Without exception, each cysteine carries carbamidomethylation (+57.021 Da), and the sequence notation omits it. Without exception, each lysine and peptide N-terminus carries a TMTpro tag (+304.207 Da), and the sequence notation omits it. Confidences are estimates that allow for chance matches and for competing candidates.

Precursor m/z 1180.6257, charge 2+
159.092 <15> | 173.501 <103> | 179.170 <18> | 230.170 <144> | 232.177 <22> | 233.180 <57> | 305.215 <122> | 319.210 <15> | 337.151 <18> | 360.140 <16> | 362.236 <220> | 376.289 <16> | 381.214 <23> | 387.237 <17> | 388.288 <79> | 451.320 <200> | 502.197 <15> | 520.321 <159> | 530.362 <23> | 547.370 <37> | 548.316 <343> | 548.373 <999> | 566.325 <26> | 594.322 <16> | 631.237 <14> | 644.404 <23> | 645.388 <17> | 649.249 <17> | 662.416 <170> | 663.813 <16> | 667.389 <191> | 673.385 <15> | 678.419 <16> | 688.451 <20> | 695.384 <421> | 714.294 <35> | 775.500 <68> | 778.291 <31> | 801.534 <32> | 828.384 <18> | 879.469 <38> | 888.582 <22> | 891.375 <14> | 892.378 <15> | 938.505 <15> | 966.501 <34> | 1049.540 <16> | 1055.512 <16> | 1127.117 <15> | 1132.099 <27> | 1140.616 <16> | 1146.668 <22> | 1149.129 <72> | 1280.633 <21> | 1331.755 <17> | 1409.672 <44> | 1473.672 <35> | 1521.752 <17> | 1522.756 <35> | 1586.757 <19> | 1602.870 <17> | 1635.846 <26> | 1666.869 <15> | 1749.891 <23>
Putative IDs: {"GWFPSSM[+15.9949]TEEILNPK": "99%"}
Calculated mass: 2359.2379 Da
Cleavages seen: 11 of 14
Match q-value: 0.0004
Precursor neutral mass: 2359.237 Da
Residues the ladder does not order: P4-S5, M7-T8
Fragment matches: 159.092 (imm. W); 305.215 (intact tag); 360.140 (internal TEE); 362.236 (b1); 451.320 (y1); 520.321 (a2); 530.362 (y2-18); 548.316 (b2); 548.373 (y2); 644.404 (y3-18); 645.388 (y3-17); 649.249 (internal PSSM[+15.9949]TE); 662.416 (y3); 667.389 (a3); 695.384 (b3); 775.500 (y4); 879.469 (b5); 888.582 (y5); 938.505 (a6); 966.501 (b6); 1049.540 (b7-64); 1146.668 (y7); 1521.752 (b11-64)

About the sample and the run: Biological source: Rattus norvegicus. Recorded for this sample: material: whole brain. Protein digestion was performed with trypsin. The instrument in this experiment was Orbitrap Fusion; ions were fragmented by HCD.